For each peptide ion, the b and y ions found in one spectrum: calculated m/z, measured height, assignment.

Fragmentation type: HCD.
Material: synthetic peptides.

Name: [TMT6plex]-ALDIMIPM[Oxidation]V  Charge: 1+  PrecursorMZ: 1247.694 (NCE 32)
265.122	1	y2
301.207	6	b1
362.174	10	y3
414.291	6	b2
475.258	1	y4
529.318	42	b3
642.402	40	b4
773.443	100	b5
886.527	50	b6

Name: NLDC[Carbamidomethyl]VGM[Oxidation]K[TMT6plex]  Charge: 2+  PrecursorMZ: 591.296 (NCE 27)
228.134	32	b2
343.161	13	b3
376.276	23	y1
420.219	10	y5^2
477.733	12	y6^2
503.192	13	b4
523.311	9	y2
534.275	5	y7^2
580.333	100	y3
602.260	7	b5
679.401	19	y4
839.432	19	y5
954.459	23	y6

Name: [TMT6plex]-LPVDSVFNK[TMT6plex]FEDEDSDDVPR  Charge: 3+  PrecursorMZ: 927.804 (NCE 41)
175.119	52	y1
272.172	56	y2
343.254	98	b1
371.240	100	y3
440.307	7	b2
486.267	49	y4
539.375	7	b3
654.402	28	b4
688.326	41	y6
729.940	4	b9^2
741.434	11	b5
803.353	6	y7
840.503	6	b6
925.509	3	b12^2
932.396	19	y8
1047.422	7	y9
1064.505	2	y16^2
1101.614	2	b8
1176.465	4	y10
1220.079	3	y19^2
1323.534	2	y11

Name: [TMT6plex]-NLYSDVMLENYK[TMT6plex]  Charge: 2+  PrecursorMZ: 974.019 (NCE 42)
344.213	100	b1
376.276	36	y1
457.297	44	b2
539.339	17	y2
620.361	22	b3
653.382	15	y3
707.393	8	b4
782.425	8	y4
822.419	75	b5
895.509	6	y5
921.488	23	b6
1026.549	4	y6
1052.528	10	b7
1165.612	3	b8
1294.655	2	b9